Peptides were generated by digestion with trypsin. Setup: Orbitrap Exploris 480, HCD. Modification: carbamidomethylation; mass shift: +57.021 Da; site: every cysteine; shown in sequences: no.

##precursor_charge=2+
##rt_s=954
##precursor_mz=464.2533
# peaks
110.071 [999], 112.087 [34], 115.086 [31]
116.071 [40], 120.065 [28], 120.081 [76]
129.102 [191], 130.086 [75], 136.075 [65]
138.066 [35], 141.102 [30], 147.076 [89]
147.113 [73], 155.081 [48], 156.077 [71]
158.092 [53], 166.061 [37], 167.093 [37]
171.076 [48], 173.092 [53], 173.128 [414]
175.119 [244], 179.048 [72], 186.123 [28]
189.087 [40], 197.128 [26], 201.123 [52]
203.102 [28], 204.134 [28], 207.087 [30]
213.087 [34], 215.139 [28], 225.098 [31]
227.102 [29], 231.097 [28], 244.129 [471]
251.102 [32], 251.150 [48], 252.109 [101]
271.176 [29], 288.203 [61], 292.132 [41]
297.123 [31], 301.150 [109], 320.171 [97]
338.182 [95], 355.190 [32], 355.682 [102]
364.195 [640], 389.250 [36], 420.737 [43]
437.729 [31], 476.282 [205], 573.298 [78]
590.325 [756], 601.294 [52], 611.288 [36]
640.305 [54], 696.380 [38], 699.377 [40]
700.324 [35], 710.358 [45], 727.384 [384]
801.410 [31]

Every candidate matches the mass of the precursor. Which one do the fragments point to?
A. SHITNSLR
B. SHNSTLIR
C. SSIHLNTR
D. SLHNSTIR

It is D, SLHNSTIR. Count of matched b and y ions: 7 for A, 5 for B, 2 for C and 11 for D.

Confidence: firm, 99%
Annotation: 110.071 [imm(H)], 590.325 [y5], 364.195 [y6^2], 173.128 [a2], 727.384 [y6], 175.119 [y1], 476.282 [y4], 355.682 [y6-NH3^2], 252.109 [int. HN], 320.171 [b3-H2O], 338.182 [b3], 573.298 [y5-NH3], 288.203 [y2], 640.305 [b6], 158.092 [y1-NH3], 201.123 [b2], 171.076 [int. ST-H2O], 251.150 [int. LH], 710.358 [y6-NH3], 420.737 [y7^2], 189.087 [int. ST], 389.250 [y3], 112.087 [imm(R-NH3)], 355.190 [y6-H2O^2], 271.176 [y2-NH3], 215.139 [int. TI], 197.128 [int. TI-H2O]